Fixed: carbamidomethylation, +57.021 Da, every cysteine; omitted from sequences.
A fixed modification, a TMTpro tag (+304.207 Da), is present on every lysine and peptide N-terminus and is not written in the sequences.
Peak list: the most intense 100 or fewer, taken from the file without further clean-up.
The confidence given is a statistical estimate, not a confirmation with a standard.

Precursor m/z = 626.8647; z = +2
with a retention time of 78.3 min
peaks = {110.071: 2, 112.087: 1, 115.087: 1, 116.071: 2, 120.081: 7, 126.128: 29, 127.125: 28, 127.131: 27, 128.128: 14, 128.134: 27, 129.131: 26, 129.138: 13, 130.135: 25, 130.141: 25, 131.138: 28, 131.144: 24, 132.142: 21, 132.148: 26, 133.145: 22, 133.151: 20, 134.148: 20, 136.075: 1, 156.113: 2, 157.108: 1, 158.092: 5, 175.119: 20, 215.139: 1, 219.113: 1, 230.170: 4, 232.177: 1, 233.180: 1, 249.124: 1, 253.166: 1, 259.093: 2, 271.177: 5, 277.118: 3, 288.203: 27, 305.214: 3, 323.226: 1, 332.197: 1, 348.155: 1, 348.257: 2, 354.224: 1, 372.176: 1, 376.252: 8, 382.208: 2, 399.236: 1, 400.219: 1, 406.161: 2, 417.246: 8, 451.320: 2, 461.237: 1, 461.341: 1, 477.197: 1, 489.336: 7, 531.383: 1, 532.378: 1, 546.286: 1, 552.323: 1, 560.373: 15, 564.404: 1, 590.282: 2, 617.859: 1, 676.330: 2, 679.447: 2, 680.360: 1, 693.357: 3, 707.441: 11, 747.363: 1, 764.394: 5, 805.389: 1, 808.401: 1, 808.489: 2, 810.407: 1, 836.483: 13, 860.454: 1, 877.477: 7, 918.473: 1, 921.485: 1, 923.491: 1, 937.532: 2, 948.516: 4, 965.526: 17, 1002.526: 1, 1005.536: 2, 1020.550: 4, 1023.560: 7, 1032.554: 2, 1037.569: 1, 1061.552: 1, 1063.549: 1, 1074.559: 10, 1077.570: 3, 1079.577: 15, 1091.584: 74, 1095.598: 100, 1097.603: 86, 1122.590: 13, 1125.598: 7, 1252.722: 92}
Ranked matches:
#1 ALAFEELR (99%)
Calculated mass: 1251.7148 Da
Precursor error: +0.1 ppm
Interpreted peaks: 112.087 imm. R-NH3, 120.081 imm. F, 126.128 reporter ion, 127.125 reporter ion, 127.131 reporter ion, 128.128 reporter ion, 128.134 reporter ion, 129.131 reporter ion, 129.138 reporter ion, 130.135 reporter ion, 130.141 reporter ion, 131.138 reporter ion, 131.144 reporter ion, 132.142 reporter ion, 132.148 reporter ion, 133.145 reporter ion, 133.151 reporter ion, 134.148 reporter ion, 157.108 y1-H2O, 158.092 y1-NH3, 175.119 y1, 271.177 y2-NH3, 288.203 y2, 305.214 whole tag, 332.197 int LAF, 348.155 int AFE, 348.257 a1, 372.176 int EEL, 376.252 b1, 399.236 y3-H2O, 400.219 y3-NH3, 406.161 int FEE, 417.246 y3, 461.237 int LAFE, 461.341 a2, 477.197 int AFEE, 489.336 b2, 532.378 a3, 546.286 y4, 560.373 b3, 617.859 parent-H2O(2+), 676.330 y5-NH3, 679.447 a4, 693.357 y5, 707.441 b4, 747.363 y6-NH3, 764.394 y6, 808.489 a5, 836.483 b5, 860.454 y7-NH3, 877.477 y7, 937.532 a6, 965.526 b6, 1252.722 parent

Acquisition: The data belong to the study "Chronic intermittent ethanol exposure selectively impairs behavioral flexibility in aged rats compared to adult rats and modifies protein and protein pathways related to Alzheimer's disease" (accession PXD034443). The sample originates from Rattus norvegicus. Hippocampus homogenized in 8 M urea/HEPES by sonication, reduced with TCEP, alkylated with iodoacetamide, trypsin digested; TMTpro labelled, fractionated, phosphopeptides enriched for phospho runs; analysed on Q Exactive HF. The sample: material: hippocampus; time: young adult (8 weeks old at start); tmt mix: ethanol gavage and water gavage rats; fraction: 1. Cleaved with trypsin. Measured on Q Exactive HF.